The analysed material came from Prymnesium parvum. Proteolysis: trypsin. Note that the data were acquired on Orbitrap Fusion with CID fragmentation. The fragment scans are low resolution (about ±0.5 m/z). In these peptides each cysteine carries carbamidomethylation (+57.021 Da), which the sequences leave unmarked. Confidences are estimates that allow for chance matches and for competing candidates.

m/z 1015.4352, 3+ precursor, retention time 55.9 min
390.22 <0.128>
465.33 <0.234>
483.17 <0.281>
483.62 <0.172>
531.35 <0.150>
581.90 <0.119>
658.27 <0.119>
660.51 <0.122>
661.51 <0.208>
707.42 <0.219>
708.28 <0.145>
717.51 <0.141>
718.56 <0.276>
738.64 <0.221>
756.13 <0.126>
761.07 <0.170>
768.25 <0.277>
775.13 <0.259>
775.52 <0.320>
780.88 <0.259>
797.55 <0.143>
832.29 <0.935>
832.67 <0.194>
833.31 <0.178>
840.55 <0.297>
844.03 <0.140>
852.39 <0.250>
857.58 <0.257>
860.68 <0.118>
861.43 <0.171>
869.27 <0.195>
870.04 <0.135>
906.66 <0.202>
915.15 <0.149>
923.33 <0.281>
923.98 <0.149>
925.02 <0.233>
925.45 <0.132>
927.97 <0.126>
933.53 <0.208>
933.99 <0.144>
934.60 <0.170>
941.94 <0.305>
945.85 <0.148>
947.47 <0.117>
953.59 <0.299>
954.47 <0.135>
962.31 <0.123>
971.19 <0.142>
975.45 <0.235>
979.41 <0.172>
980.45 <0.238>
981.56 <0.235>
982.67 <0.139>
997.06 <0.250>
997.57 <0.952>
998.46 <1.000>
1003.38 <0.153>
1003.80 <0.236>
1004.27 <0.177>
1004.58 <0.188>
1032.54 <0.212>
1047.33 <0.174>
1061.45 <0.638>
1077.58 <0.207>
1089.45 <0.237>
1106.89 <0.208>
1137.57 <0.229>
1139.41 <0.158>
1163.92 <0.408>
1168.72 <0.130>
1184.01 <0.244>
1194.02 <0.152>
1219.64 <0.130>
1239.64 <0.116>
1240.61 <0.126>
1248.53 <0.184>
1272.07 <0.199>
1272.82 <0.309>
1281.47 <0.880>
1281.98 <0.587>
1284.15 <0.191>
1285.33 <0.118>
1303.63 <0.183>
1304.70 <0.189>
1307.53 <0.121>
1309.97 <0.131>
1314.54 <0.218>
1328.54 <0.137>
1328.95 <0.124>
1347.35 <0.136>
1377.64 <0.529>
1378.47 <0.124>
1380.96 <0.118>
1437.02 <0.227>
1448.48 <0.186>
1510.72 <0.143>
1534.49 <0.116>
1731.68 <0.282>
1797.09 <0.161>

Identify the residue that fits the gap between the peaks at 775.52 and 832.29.
The separation is 56.77, consistent with glycine (G) at residue mass 57.02.

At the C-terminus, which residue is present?
R (arginine).

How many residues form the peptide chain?
34 residues.

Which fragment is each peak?
775.52: y8
832.29: y9
933.53: y10
1004.27: y11
1248.53: y13
1534.49: y17
860.68: y19++
925.02: y21++
953.59: y22++
1061.45: y24++
1281.47: y29++
1437.02: y32++
483.17: b5
852.39: b9
923.33: b10
1139.41: b12
1510.72: b17
756.13: b17++
1106.89: b25++
1163.92: b27++
1377.64: y31-H2O++
1307.53: b15-NH3

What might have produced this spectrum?
NGTPLPNTGATDGGAGETGGADEATGGGGDDQAR
Chance of being right: 0.99

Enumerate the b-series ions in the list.
b5, b9, b10, b12, b17, b25 and b27.